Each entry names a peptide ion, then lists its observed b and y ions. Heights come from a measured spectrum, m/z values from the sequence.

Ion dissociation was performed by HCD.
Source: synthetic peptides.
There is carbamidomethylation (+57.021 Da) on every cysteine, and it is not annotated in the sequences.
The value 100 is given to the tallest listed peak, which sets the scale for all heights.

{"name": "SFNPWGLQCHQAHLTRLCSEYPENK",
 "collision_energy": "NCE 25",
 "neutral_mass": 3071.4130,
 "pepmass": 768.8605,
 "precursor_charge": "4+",
 "Mz": [908.764,814.386,946.778,876.413,235.108,261.156,349.151,1221.076,487.251,1071.994,757.685,795.379,823.901,765.362,859.420,991.979,650.314,755.372,714.998,446.203,1136.023,147.113,923.449,1192.565,615.969,1139.504,661.655,244.129],
 "rel": [100,30,20,17,14,7,6,4,4,4,3,3,3,3,3,2,2,2,1,1,1,1,1,1,1,1,1,1],
 "annotation": ["y22+++","y20+++","y23+++","y21+++","b2","y2","b3","y20++","y4","y17++","y18+++","y19+++","y13++","b19+++","y14++","y16++","y5","y12++","y17+++","b4","y18++","y1","y15++","y19++","y15+++","y9","y16+++","y4++"]}

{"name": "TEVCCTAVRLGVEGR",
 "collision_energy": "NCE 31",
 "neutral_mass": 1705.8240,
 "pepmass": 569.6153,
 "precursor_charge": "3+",
 "Mz": [738.874,689.340,231.098,609.325,529.309,232.140,803.395,478.785,175.119,330.166,517.273,630.357,393.733,443.267,361.183],
 "rel": [100,83,43,33,11,11,11,5,4,4,3,3,3,1,1],
 "annotation": ["y13++","y12++","b2","y11++","y10++","y2","y14++","y9++","y1","b3","y5","y6","y7++","y8++","y3"]}

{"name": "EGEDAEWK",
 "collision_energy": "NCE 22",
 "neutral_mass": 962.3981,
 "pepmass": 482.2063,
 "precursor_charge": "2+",
 "Mz": [333.192,462.235,533.272,648.299,147.113,777.341,187.071,316.114,389.174,834.363,417.685,502.178,324.653,631.221,431.141,817.300,267.140],
 "rel": [100,75,60,59,57,11,8,7,7,7,4,2,1,1,1,1,1],
 "annotation": ["y2","y3","y4","y5","y1","y6","b2","b3","y6++","y7","y7++","b5","y5++","b6","b4","b7","y4++"]}